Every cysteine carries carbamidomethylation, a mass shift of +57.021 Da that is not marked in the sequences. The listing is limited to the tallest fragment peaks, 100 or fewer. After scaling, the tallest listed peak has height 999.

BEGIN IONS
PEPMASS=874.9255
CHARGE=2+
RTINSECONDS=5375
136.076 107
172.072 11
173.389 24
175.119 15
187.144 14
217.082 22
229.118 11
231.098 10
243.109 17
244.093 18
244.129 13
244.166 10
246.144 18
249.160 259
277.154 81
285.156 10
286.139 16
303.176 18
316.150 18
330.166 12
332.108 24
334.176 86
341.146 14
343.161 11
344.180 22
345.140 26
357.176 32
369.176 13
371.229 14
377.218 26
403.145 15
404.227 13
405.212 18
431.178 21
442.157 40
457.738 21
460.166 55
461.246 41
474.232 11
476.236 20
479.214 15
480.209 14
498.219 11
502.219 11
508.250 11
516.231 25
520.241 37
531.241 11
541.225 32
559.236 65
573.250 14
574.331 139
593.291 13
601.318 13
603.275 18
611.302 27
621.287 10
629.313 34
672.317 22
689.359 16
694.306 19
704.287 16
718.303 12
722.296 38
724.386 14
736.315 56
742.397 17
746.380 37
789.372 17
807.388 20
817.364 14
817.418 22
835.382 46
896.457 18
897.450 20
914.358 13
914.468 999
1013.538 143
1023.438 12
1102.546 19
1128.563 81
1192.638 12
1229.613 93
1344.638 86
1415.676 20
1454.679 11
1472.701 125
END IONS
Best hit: YIGADTDVPAGDIGTGAR
ID confidence: 0.99
PTMs: none | Elemental formula: C74H117N21O28 | Calculated monoisotopic mass: 1747.8377 Da | Intensity explained: 78% | Backbone bonds with an ion: 15 of 17 | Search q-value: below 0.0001 | Neutral mass: 1747.836 Da | Residues whose order the peaks leave open: Y1-I2, G16-A17
Peak labels:
ion	m/z
immonium Y	136.08
y1	175.12
internal DT	217.08
internal DI	229.12
internal GAD	244.09
a2	249.16
b2	277.15
internal GDI	286.14
y3	303.18
internal TDV	316.15
internal DTD	332.11
b3	334.18
internal PAGD	341.15
internal GDIG	343.16
internal GADT	345.14
internal IGAD	357.18
a4	377.22
internal ADTD	403.15
y4	404.23
b4	405.21
internal DTDV	431.18
y10^2+	457.74
y5	461.25
b5	520.24
y6	574.33
a6	593.29
b6-H2O	603.28
b6	621.29
y7	689.36
b7-H2O	718.30
b7	736.32
y8	746.38
a8	807.39
y9	817.42
b8	835.38
y10-H2O	896.46
y10-NH3	897.45
y10	914.47
y11	1013.54
y12	1128.56
y13	1229.61
y14	1344.64
y15	1415.68
y16-H2O	1454.68
y16	1472.70

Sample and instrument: Sample details: organism: human gut microbiota; material: fecal microbes (stool). The protein sample was treated with trypsin for digestion. Instrument: Orbitrap Fusion (fragmentation by HCD).